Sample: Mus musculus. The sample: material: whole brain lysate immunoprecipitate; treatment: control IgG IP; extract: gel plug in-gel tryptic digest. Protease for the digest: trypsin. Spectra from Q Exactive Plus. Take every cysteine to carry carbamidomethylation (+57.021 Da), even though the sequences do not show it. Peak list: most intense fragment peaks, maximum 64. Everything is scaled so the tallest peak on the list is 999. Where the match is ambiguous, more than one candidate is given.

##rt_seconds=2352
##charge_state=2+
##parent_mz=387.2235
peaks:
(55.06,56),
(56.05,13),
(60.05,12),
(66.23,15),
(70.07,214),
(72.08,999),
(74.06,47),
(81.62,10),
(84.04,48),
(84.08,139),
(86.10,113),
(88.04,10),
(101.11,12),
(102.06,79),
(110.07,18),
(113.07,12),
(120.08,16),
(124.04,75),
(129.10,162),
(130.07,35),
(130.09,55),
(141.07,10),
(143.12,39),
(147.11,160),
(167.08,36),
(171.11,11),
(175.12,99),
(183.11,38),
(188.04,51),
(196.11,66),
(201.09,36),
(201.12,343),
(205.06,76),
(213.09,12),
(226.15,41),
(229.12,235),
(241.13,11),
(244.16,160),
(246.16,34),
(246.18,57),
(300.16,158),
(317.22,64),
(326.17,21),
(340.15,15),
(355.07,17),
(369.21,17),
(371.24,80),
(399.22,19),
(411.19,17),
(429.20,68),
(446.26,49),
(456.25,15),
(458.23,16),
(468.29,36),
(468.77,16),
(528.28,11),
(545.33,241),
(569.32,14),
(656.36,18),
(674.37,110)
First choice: VEVEAVK - very likely, 95%
PTMs: none
Calculated monoisotopic mass: 772.4331 Da
Precursor mass error: -0.8 ppm
Matched intensity: 67%
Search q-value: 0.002
From protein: SRC kinase signaling inhibitor 1 (Srcin1, Q9QWI6)
Position in protein: 860-866
Residues whose order the peaks leave open: none
Peak identities:
V immonium: 72.08
a2: 201.12
y5: 545.33
b2: 229.12
y1-H2O: 129.10
y1: 147.11
int VEA: 300.16
K-NH3 immonium: 84.08
y6: 674.37
E immonium: 102.06
int EVEA: 429.20
y3: 317.22
y2: 246.18
y1-NH3: 130.09
y4: 446.26
E-H2O immonium: 84.04
int AV-CO: 143.12
int EA: 201.09
int VEAV: 399.22
y6-H2O: 656.36
K immonium: 101.11
int AV: 171.11